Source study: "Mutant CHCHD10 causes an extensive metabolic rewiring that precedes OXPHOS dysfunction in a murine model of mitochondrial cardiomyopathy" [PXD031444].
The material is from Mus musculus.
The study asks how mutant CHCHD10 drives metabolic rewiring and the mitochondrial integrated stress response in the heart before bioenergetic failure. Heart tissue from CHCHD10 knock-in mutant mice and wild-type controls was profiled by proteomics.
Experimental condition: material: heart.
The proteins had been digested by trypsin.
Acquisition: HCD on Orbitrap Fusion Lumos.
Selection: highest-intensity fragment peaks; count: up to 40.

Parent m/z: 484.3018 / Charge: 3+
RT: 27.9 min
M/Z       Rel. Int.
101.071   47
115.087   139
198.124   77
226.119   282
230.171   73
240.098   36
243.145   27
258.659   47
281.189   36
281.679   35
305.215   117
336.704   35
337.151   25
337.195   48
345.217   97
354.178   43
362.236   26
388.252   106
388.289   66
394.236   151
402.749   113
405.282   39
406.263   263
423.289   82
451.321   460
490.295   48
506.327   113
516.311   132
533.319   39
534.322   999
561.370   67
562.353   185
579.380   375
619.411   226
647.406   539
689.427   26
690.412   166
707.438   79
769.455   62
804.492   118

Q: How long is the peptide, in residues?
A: It contains 7 residues.

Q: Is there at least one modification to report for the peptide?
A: Yes. Reportable: a TMTpro tag on the N-terminus and a TMTpro tag on K7.

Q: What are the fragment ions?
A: {"451.321": "y_1", "579.380": "y_2", "707.438": "y_3", "804.492": "y_4", "402.749": "y_4 2+", "406.263": "b_1", "534.322": "b_2", "647.406": "b_3", "561.370": "y_2-H2O", "562.353": "y_2-NH3", "281.679": "y_2-NH3 2+", "689.427": "y_3-H2O", "690.412": "y_3-NH3", "394.236": "y_4-NH3 2+", "516.311": "b_2-H2O", "506.327": "a_2", "619.411": "a_3", "198.124": "internal-PQ-CO", "226.119": "internal-PQ", "354.178": "internal-PQQ", "101.071": "Imm-Q", "305.215": "cleaved tag"}

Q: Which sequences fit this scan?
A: (tmtpro)-TQLPQQK(tmtpro)
Conf.: 99%

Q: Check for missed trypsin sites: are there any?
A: No missed cleavages.

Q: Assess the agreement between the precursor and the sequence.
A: Calc. m/z 484.3006, error +2.4 ppm.

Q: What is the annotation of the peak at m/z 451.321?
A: mz=451.321; ion=y_1; description=the last residue (K), charge 1+

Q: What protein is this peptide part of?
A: Tripartite motif-containing protein 72 (Trim72, Q1XH17), residues 131 to 137.